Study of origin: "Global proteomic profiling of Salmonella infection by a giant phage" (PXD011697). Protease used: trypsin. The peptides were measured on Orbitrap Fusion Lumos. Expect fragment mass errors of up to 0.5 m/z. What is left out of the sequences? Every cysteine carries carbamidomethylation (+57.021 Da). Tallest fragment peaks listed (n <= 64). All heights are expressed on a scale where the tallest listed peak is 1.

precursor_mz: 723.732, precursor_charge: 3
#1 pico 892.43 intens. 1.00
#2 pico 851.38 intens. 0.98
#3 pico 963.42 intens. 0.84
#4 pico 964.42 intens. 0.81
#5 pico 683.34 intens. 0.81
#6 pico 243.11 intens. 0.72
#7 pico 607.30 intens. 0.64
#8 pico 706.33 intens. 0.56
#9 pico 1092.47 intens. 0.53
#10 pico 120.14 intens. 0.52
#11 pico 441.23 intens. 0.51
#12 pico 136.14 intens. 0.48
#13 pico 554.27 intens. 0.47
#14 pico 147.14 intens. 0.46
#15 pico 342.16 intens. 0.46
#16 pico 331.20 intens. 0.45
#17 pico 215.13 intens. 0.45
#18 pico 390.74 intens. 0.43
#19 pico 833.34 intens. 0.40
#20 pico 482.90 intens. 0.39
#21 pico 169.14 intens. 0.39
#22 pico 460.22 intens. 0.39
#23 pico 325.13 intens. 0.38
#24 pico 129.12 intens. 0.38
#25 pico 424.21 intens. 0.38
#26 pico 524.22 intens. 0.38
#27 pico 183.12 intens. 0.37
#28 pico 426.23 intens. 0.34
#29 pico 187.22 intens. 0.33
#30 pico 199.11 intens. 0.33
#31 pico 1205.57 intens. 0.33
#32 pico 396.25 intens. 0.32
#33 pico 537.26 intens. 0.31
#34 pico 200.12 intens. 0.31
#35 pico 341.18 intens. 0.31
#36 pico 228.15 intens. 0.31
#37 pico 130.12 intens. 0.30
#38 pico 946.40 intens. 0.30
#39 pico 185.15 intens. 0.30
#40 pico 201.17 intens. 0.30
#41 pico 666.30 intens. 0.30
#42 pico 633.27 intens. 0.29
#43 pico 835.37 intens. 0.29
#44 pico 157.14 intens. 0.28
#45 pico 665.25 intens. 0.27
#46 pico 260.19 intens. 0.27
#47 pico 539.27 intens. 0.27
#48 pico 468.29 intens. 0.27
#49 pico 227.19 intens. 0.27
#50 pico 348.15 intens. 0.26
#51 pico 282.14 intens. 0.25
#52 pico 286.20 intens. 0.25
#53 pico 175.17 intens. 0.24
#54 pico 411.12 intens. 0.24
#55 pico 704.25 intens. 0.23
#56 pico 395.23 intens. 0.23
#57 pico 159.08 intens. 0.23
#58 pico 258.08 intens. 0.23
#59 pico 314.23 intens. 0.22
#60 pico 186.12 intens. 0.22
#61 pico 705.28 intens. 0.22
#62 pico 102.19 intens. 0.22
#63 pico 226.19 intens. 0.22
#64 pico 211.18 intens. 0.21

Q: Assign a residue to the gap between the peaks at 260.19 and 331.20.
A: That is a gap of 71.01, so it matches alanine (A) (residue mass 71.04).

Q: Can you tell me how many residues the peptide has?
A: 20 residues in total.

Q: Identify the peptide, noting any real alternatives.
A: QVNVIEPAILEAGEVFEAIK
Confidence: almost certain, 99%

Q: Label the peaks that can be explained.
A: 120.14 is immonium F | 147.14 is y1 | 228.15 is b2 | 260.19 is y2 | 314.23 is y3-NH3 or a3 | 325.13 is b3-NH3 | 331.20 is y3 | 342.16 is b3 | 424.21 is b4-NH3 | 441.23 is b4 | 460.22 is y4 | 537.26 is b5-NH3 | 539.27 is b10²⁺ | 554.27 is b5 | 607.30 is y5 | 665.25 is b6-H2O | 666.30 is b6-NH3 | 683.34 is b6 | 706.33 is y6 | 835.37 is y7 | 851.38 is b8 | 892.43 is y8 | 963.42 is y9 | 1092.47 is y10 | 1205.57 is y11

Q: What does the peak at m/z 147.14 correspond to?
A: Assignment for m/z 147.14: y1, i.e. the last residue (K), charge 1+.

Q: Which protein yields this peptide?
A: Uncharacterized protein (SPN3US_0263, G5DF06), residues 122 to 141.

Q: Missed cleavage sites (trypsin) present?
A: No missed cleavages.

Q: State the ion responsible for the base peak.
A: Ion: y8. m/z: 892.43. Corresponds to the last 8 residues (GEVFEAIK), charge 1+.